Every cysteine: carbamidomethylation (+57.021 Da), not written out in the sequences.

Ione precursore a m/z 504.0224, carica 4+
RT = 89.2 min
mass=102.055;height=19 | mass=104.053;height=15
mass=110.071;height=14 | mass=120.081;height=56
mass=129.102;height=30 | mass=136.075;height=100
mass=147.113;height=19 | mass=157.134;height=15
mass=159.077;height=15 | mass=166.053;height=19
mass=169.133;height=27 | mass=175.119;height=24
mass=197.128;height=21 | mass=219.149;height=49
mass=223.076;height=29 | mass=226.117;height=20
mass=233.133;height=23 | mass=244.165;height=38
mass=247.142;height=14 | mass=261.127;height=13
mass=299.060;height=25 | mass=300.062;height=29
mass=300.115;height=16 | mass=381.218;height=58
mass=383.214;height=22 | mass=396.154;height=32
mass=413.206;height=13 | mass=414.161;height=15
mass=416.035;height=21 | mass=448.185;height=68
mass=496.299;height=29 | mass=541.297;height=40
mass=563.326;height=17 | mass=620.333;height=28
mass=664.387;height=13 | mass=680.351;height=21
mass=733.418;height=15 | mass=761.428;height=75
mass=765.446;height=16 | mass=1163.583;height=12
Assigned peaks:
mz,ion
175.119,y1 +R
620.333,y5
733.418,y6 +I
1163.583,y9 +EDW
680.351,y11(2+) +PV
541.297,b5
102.055,E immonium
Candidate: KIPSDIPVEDWITESKR, very likely, 90%
Modifications: none
Elemental formula: C90H145N23O29
Calculated mass: 2012.0579 Da
Matched intensity: 14%
Neutral mass: 2012.060 Da

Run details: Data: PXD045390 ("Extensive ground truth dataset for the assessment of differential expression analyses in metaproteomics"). Proteins were subjected to digestion with trypsin. Instrument used: Orbitrap Exploris 480. Fragmentation used: HCD.